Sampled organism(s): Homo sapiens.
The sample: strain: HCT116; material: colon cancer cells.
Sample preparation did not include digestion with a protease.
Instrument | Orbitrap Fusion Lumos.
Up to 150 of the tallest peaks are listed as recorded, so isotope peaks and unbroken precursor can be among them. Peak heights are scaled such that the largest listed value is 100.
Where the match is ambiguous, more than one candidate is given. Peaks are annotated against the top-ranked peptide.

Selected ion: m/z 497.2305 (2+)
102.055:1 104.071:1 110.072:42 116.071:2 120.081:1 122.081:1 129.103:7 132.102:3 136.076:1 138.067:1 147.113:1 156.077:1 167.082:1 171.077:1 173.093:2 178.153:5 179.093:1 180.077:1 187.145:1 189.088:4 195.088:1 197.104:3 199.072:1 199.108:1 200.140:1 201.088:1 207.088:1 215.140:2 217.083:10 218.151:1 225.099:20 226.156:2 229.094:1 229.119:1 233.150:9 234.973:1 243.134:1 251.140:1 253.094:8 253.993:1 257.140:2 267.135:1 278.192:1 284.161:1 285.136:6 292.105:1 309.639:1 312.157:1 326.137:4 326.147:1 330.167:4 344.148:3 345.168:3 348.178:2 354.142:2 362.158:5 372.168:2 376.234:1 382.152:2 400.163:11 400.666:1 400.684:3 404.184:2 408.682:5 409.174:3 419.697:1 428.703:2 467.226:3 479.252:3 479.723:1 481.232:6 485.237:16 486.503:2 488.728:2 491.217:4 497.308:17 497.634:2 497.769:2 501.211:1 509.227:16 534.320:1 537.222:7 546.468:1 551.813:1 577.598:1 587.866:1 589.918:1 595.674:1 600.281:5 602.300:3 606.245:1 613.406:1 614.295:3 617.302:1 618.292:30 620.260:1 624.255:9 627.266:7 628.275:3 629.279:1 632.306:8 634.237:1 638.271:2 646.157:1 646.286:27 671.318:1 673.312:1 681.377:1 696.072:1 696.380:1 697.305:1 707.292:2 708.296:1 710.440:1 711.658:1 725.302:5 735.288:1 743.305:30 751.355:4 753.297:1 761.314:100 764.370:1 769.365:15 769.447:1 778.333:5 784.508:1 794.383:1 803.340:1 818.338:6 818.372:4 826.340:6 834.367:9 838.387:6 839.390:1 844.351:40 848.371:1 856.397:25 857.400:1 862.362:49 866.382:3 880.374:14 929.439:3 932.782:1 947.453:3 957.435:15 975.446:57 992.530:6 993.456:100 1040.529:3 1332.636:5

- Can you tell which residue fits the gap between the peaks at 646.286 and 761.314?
  Observed difference: 115.028. Matching residue: aspartate (D). Residue mass: 115.027.

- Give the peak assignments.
  110.072 imm(H), 120.081 imm(F), 132.102 y1, 189.088 internal DT-CO, 197.104 a2, 199.072 internal DT-H2O, 207.088 b2-H2O, 215.140 y2-H2O, 217.083 internal DT, 225.099 b2, 233.150 y2, 253.094 internal HD, 257.140 internal HF-CO, 285.136 internal HF, 330.167 y3-H2O, 344.148 b3-H2O, 348.178 y3, 354.142 internal HDT, 362.158 b3, 372.168 internal SHF, 400.163 internal FHD, 419.697 y7-H2O 2+, 428.703 y7 2+, 467.226 y4-H2O, 481.232 a4, 485.237 y4, 491.217 b4-H2O, 501.211 internal FHDT, 509.227 b4, 537.222 internal HFHD, 614.295 y5-H2O, 618.292 a5, 632.306 y5, 646.286 b5, 743.305 b6-H2O, 751.355 y6-H2O, 761.314 b6, 769.365 y6, 834.367 a7, 838.387 y7-H2O, 839.390 y7-H2O iso1, 844.351 b7-H2O, 856.397 y7, 857.400 y7 iso1, 862.362 b7, 993.456 precursor

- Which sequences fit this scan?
  HSHFHDTL
Probability correct: 99%

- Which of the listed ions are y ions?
  y1, y2, y3, y4, y5, y6 and y7.